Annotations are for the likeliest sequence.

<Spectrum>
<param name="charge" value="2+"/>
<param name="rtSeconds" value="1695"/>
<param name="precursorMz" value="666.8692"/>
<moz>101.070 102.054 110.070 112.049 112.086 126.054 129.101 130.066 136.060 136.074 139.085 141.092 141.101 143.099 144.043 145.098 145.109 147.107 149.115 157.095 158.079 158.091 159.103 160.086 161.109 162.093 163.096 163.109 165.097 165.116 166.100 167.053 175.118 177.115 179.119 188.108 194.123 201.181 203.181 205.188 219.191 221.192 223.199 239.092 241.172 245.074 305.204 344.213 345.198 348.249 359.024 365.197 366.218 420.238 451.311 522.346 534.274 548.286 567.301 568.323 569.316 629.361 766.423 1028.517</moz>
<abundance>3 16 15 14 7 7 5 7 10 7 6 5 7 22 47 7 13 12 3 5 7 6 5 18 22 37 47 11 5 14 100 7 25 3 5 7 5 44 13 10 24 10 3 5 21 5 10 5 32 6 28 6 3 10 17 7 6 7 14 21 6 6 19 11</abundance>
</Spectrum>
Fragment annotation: y1 175.118, y6 629.361, y7 766.423, b2 567.301, y1-NH3 158.091, immonium H 110.070, immonium R-NH3 112.086
Sequences that fit:
- (+304.21)-FDHGAVLNR, probability 90%
Mods: an iTRAQ 8-plex tag on the N-terminus
Monoisotopic mass: 1331.7253 Da
Precursor mass error: -1.1 ppm
Explained intensity: 10%
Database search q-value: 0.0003
Measured neutral mass: 1331.724 Da
Residues the ladder does not order: F1-D2, G4-N8

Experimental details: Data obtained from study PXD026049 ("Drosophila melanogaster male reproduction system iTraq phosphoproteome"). The material is from Drosophila melanogaster. Male reproductive systems (testis, accessory gland, ejaculatory duct and bulb) dissected; proteins extracted, digested, iTRAQ-labelled, phosphopeptides enriched with TiO2; LC-MS/MS on Q Exactive HF. Sample details: material: male reproductive system (testis, accessory gland, ejaculatory duct, ejaculatory bulb); extract: TiO2 phosphopeptide enrichment; mixed conditions: Wolbachia wMel-infected and uninfected males, 3 replicates each. The digestion used trypsin. Mass spectrometer Q Exactive HF, fragmentation HCD.